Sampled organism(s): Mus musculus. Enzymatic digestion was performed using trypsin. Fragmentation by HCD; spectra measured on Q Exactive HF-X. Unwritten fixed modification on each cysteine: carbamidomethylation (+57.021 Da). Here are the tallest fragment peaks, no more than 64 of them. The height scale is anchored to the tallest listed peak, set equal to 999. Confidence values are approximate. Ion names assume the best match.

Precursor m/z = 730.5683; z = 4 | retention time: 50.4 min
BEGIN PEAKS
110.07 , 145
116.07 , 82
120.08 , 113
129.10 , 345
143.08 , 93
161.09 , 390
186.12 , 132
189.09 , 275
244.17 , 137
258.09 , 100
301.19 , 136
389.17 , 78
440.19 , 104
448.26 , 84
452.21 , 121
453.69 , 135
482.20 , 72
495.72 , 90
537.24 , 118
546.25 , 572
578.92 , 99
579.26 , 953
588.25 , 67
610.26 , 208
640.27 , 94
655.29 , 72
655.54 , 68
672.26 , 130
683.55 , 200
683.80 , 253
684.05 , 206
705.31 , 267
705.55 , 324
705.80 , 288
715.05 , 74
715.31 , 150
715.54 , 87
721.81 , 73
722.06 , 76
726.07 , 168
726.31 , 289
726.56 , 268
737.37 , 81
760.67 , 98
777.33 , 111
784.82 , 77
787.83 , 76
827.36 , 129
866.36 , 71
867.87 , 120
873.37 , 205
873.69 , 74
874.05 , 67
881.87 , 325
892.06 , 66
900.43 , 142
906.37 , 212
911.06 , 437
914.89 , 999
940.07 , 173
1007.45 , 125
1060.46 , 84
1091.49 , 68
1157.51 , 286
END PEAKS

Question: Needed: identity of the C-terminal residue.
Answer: Lysine, written K.

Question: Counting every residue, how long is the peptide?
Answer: Residues: 26.

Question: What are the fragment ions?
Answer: {"H immonium": 110.07, "F immonium": 120.08, "y1-H2O": 129.10, "a2": 161.09, "internal GK": 186.12, "b2": 189.09, "y2": 244.17, "internal PC": 258.09, "y3": 301.19, "b8++": 389.17, "b5": 440.19, "y4": 448.26, "b9++": 453.69, "b10++": 482.20, "b11-H2O++": 537.24, "b11++": 546.25, "y10++": 579.26, "b16+++": 588.25, "y15+++": 610.26, "b7": 640.27, "internal PYCNH": 672.26, "y24++++": 683.55, "y24++++ isotope": 683.80, "y24++++ 2nd isotope": 684.05, "y25++++": 705.31, "y25++++ isotope": 705.55, "y25++++ 2nd isotope": 705.80, "prec-H2O++++": 726.07, "prec-NH3++++": 726.31, "prec-NH3++++ isotope": 726.56, "y7": 737.37, "y19+++": 760.67, "b8": 777.33, "y13++": 784.82, "y21+++": 827.36, "y14++": 866.36, "b23+++": 873.69, "b16++": 881.87, "y23+++": 892.06, "y8": 900.43, "b9": 906.37, "y24+++": 911.06, "y15++": 914.89, "y25+++": 940.07, "y17++": 1007.45, "y9": 1060.46, "b11": 1091.49, "y10": 1157.51}

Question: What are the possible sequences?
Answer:
- TSGGHAEHEGKPYCNHPCYSAMFGPK, very high